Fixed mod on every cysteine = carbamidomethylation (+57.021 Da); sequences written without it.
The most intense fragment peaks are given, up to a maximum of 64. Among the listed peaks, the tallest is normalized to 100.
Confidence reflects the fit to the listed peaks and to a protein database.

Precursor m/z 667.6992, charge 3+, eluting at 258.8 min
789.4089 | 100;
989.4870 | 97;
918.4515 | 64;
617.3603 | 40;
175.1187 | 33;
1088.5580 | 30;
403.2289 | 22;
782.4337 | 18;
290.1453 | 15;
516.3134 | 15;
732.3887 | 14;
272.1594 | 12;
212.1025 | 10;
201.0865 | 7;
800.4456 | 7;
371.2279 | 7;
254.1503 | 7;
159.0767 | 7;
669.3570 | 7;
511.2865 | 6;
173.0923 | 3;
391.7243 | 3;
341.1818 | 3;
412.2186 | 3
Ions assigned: 159.0767: b(2), 173.0923: int(AE-CO), 175.1187: y(1), 201.0865: int(AE), 212.1025: b(3)-H2O, 254.1503: int(ASL-H2O), 272.1594: int(ASL), 290.1453: y(2), 371.2279: int(ASLV), 403.2289: y(3), 412.2186: b(5)-H2O, 511.2865: b(6)-H2O, 516.3134: y(4), 617.3603: y(5), 732.3887: y(6), 782.4337: b(9)-H2O, 789.4089: y(7), 800.4456: b(9), 918.4515: y(8), 989.4870: y(9), 1088.5580: y(10)
Match: ASASLVLSALVAEGDTLIDR [0.50]; or ASASLVISALVAEGDTLIDR [0.50]

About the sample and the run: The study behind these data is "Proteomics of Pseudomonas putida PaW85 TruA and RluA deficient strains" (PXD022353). Taxon: Pseudomonas putida KT2440. Sample conditions: strain: PaW85 (KT2440 isogenic); material: whole cells; genotype: truA deletion; medium: M9 glucose + casamino acids; time: mid-log phase. Protein digestion was performed with trypsin. Measured on LTQ Orbitrap XL.